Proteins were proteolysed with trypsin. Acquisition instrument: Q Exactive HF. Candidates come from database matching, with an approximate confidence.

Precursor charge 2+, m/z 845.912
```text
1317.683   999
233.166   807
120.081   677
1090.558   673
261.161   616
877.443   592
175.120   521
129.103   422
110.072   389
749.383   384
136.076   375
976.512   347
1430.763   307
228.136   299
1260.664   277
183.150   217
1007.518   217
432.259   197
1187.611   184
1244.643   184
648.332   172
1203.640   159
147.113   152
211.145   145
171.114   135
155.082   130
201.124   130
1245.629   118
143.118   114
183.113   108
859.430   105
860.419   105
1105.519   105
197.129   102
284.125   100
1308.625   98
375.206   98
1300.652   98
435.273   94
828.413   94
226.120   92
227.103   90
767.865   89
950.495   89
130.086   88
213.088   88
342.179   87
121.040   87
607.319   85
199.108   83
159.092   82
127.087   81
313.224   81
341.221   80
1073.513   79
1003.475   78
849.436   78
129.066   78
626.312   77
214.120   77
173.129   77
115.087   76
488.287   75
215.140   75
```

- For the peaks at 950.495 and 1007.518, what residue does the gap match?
  Gap: 57.023 | Match: glycine (G) | Residue mass: 57.021

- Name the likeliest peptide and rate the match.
  VGPEGPM[+15.9949]GTELGDFLR
Conf.: 99%

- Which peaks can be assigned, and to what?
  175.12 [y1], 435.27 [y3], 607.32 [y5], 950.50 [y8], 1007.52 [y9], 626.31 [y11^2], 1308.63 [y12], 767.87 [y14^2], 1090.56 [y10-CH4SO], 1187.61 [y11-CH4SO], 129.10 [a2], 120.08 [F immonium]